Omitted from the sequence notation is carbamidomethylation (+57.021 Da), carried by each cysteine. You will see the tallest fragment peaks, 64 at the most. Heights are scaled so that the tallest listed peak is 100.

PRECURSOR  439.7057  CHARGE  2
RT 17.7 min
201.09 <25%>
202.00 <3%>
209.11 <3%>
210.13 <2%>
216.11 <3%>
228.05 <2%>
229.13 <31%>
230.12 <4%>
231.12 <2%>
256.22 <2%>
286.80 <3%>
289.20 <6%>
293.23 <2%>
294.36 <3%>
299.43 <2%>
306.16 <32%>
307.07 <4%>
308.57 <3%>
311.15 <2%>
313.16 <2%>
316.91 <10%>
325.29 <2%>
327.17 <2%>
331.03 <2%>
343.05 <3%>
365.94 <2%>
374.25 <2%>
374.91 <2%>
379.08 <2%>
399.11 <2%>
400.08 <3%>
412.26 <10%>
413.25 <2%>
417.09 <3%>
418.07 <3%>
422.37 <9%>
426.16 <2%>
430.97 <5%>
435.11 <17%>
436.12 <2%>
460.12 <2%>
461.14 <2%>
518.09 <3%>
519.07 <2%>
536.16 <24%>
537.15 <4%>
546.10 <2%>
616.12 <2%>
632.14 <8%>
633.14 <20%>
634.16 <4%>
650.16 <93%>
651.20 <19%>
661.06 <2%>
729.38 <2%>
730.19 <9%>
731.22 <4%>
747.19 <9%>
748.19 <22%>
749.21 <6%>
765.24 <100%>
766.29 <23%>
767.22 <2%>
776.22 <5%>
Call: LDNTEMR, almost certain
Error: +0.5 ppm
Share of listed intensity explained: 77%
Backbone bonds with an ion: 5 of 6
Taxon: Bacillus subtilis
Observed mass: 877.397 Da
Fragment ions: 306.16 y2, 435.11 y3, 536.16 y4, 650.16 y5, 765.24 y6, 229.13 b2, 343.05 b3, 417.09 y3-18, 418.07 y3-17, 518.09 y4-18, 632.14 y5-18, 633.14 y5-17, 747.19 y6-18, 748.19 y6-17, 201.09 a2, 436.12 y3 iso1, 537.15 y4 iso1, 634.16 y5-17 iso1, 651.20 y5 iso1, 749.21 y6-17 iso1, 766.29 y6 iso1

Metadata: Species of origin: Bacillus subtilis subsp. subtilis NCIB 3610 = ATCC 6051 = DSM 10. Sample conditions: strain: NCIB 3610; material: pellicle biofilm cells; time: 32 h. The digesting enzyme was trypsin. For these spectra the fragmentation method was HCD. Fragment masses are of low resolution, good to about 0.5 m/z.